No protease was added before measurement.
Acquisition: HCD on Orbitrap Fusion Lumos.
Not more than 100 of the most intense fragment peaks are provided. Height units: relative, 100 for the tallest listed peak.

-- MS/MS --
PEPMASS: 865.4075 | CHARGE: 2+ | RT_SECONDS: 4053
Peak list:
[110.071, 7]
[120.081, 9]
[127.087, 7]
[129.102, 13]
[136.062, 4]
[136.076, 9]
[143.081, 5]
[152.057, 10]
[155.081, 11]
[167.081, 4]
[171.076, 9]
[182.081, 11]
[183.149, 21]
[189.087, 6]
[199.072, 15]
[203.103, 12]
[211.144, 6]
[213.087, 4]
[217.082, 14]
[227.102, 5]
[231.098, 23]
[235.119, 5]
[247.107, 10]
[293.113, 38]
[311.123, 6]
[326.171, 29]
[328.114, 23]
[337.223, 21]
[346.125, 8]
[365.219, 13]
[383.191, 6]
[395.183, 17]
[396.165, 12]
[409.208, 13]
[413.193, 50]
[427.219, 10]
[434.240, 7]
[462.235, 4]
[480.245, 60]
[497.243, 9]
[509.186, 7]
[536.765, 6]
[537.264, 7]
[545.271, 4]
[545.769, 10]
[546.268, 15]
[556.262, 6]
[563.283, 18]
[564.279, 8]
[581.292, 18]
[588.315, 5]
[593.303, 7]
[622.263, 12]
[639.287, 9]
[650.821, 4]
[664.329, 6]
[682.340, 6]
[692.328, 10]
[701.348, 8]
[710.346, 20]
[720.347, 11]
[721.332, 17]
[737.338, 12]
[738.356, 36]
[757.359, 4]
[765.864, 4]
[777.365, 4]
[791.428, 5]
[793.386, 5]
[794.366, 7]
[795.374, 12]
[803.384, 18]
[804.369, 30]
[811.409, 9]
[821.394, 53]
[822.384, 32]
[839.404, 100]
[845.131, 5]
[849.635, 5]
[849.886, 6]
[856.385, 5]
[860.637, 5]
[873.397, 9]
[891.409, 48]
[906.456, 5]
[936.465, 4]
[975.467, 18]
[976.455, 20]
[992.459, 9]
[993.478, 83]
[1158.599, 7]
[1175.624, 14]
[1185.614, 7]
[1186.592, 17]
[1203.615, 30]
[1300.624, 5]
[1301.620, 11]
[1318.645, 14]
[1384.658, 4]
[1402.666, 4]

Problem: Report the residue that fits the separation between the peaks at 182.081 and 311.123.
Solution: The interval measures 129.042 and matches glutamate (E), residue mass 129.043.

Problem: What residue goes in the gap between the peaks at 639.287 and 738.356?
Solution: Delta = 99.069; match: valine (V) (residue mass 99.068).

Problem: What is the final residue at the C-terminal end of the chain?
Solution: The residue is tyrosine (Y).

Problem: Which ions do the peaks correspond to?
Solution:
- 182.081: y1
- 311.123: y2
- 737.338: y6
- 891.409: y8
- 992.459: y9
- 413.193: b3
- 639.287: b5
- 738.356: b6
- 839.404: b7
- 936.465: b8
- 993.478: b9
- 497.243: b9 2+
- 545.769: b10 2+
- 1203.615: b11
- 1318.645: b12
- 710.346: b13 2+
- 293.113: y2-H2O
- 509.186: y4-H2O
- 873.397: y8-H2O
- 395.183: b3-H2O
- 396.165: b3-NH3
- 622.263: b5-NH3
- 720.347: b6-H2O
- 721.332: b6-NH3
- 821.394: b7-H2O
- 822.384: b7-NH3
- 975.467: b9-H2O
- 976.455: b9-NH3
- 536.765: b10-H2O 2+
- 1185.614: b11-H2O
- 1186.592: b11-NH3
- 593.303: b11-H2O 2+
- 1300.624: b12-H2O
- 1301.620: b12-NH3
- 650.821: b12-H2O 2+
- 1402.666: b13-NH3
- 701.348: b13-H2O 2+
- 765.864: b14-H2O 2+
- 811.409: a7
- 1175.624: a11
- 127.087: int PG-CO
- 155.081: int PG
- 183.149: int PI-CO
- 189.087: int DT-CO
- 199.072: int DT-H2O
- 203.103: int TE-CO
- 211.144: int PI
- 213.087: int TE-H2O
- 217.082: int DT
- 227.102: int PE
- 231.098: int TE
- 235.119: int HP
- 326.171: int PEV
- 328.114: int DTE-H2O
- 346.125: int DTE
- 365.219: int PGPI
- 383.191: int GPID
- 427.219: int PEVT
- 480.245: int PGPID
- 556.262: int PIDTE
- 581.292: int PEVTPG
- 110.071: Imm-H
- 120.081: Imm-F
- 136.076: Imm-Y
- 537.264: b10-H2O 2+ isotope

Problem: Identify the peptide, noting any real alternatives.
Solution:
- QFHPEVTPGPIDTEY 0.99